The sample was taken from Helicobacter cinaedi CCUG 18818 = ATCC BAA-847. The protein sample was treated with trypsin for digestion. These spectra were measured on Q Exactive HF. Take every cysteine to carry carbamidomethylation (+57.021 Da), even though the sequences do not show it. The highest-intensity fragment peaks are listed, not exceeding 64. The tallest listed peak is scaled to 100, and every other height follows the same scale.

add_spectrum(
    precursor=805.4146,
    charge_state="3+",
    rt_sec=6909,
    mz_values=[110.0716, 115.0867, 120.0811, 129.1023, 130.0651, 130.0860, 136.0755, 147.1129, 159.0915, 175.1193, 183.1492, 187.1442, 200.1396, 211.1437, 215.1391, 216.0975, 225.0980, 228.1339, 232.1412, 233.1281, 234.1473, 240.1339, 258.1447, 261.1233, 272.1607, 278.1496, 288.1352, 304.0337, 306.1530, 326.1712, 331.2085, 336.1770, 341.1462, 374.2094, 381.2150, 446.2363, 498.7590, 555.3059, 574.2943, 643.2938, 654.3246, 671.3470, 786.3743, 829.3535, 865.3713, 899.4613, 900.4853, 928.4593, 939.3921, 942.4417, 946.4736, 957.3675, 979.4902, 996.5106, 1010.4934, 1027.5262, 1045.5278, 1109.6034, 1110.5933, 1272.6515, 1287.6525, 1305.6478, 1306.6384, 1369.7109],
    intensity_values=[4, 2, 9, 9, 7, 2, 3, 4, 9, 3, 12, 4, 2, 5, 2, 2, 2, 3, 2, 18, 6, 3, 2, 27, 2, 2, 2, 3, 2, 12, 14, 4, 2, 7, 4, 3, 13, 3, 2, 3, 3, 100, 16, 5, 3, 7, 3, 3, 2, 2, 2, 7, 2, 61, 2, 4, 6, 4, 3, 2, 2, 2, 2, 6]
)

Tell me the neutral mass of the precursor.
M = (m/z − 1.00728) × 3 = 2413.222 Da.

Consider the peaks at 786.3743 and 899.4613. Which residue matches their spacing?
The spacing comes out at 113.0870. That corresponds to leucine or isoleucine (L/I), residue mass 113.0841.

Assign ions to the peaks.
136.08 immonium Y, 159.09 immonium W, 175.12 y1, 183.15 LP-CO internal, 200.14 NL-CO internal, 211.14 LP internal, 228.13 NL internal, 232.14 y2, 233.13 PY-CO internal, 240.13 b2-H2O, 258.14 b2, 261.12 PY internal, 288.14 TW internal, 326.17 PLD internal, 331.21 y3, 336.18 y6 2+, 341.15 DPQ internal, 374.21 PYL internal, 446.24 y4, 498.76 y9 2+, 555.31 y10 2+, 574.29 y5, 654.32 y6-NH3, 671.35 y6, 786.37 y7, 899.46 y8, 928.46 b8-H2O, 979.49 y9-NH3, 996.51 y9, 1027.53 b9-H2O, 1045.53 b9, 1109.60 y10, 1272.65 y11, 1305.65 b11, 1369.71 y12

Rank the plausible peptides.
EKNLSTWSVPYLPLDPQDVGR (prob. 0.99)

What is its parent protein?
2-isopropylmalate synthase (leuA, A0AAI8MPV0), residues 355 to 375.

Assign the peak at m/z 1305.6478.
You are looking at b11 at m/z 1305.6478, which corresponds to the first 11 residues (EKNLSTWSVPY), charge 1+.

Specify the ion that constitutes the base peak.
The m/z 671.3470 peak is y6, meaning the last 6 residues (PQDVGR), charge 1+.